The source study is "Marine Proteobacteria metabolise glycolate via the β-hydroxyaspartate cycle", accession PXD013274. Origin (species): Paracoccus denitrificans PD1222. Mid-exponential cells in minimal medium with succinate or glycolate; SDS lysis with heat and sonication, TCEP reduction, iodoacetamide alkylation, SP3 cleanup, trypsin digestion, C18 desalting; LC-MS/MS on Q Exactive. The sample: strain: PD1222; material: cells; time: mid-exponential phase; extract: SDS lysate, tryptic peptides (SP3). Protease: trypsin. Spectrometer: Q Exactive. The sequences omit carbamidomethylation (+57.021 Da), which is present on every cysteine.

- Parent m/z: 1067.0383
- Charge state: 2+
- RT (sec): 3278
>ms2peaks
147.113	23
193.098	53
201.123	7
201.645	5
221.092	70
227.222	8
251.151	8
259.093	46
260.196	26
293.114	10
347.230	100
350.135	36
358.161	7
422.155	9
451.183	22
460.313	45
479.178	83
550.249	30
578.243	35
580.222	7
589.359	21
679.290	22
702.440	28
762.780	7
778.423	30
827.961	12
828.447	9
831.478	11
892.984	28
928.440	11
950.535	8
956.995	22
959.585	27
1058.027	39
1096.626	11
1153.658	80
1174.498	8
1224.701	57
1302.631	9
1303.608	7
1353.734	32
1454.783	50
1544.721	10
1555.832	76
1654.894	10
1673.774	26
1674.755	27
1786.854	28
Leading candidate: GYEEVTTEAGHKELEISLK
Assignment confidence: secure
Modified residues: none | Elemental formula: C93H149N23O34 | Monoisotopic mass: 2132.0637 Da | Error: -0.8 ppm | Explained intensity: 91% | Species: Paracoccus denitrificans
Fragment annotation:
147.113	y1
193.098	a2
201.123	int VT
221.092	b2
259.093	int EE
260.196	y2
293.114	int YE
347.230	y3
350.135	b3
358.161	int EEV
422.155	int YEE
451.183	a4
460.313	y4
479.178	b4
550.249	a5
578.243	b5
589.359	y5
679.290	b6
702.440	y6
778.423	y14²⁺
827.961	y15²⁺
831.478	y7
928.440	b17-H2O²⁺
956.995	y17²⁺
959.585	y8
1058.027	precursor-H2O²⁺
1096.626	y9
1153.658	y10
1174.498	b11
1224.701	y11
1353.734	y12
1454.783	y13
1544.721	b14
1555.832	y14
1654.894	y15
1673.774	b15
1786.854	b16